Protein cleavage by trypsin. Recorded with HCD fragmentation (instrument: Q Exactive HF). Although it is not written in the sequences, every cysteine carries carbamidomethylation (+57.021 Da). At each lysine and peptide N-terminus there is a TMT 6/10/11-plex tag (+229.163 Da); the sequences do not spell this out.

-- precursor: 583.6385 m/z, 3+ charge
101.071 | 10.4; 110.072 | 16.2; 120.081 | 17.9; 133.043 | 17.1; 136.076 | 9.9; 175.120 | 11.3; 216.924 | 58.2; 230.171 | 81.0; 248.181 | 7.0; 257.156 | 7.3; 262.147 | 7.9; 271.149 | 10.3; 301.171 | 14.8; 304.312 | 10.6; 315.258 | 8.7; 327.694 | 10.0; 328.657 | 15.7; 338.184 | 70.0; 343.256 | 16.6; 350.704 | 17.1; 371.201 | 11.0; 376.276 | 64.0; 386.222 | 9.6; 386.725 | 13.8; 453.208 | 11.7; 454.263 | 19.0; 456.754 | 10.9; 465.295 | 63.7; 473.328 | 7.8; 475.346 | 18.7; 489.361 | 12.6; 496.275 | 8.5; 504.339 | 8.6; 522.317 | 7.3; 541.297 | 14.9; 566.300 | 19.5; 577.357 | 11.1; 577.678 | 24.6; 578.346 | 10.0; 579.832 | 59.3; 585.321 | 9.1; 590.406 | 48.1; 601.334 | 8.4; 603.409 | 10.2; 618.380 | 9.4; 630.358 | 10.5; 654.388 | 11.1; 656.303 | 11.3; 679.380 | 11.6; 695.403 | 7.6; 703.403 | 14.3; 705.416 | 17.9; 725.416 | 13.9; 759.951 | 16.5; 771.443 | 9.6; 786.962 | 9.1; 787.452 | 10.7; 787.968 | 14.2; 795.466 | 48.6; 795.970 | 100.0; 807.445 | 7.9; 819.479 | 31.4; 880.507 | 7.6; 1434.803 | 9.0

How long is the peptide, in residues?
Peptide length = 13 residues.

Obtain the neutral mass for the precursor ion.
In daltons, 1747.894, from (m/z − 1.00728) × 3.

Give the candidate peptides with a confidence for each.
HSSLAGCQIIN(+0.98)YR (confidence 0.99)

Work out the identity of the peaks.
101.071 (immonium Q) | 110.072 (immonium H) | 133.043 (immonium C(cam)) | 136.076 (immonium Y) | 175.120 (y1) | 230.171 (intact tag) | 262.147 (b3-H2O^2+) | 271.149 (b3^2+) | 327.694 (b4^2+) | 338.184 (y2) | 453.208 (y3) | 454.263 (b2) | 541.297 (b3) | 566.300 (y4) | 654.388 (b4) | 679.380 (y5) | 725.416 (b5) | 807.445 (y6)

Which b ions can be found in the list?
b2, b3, b4 and b5.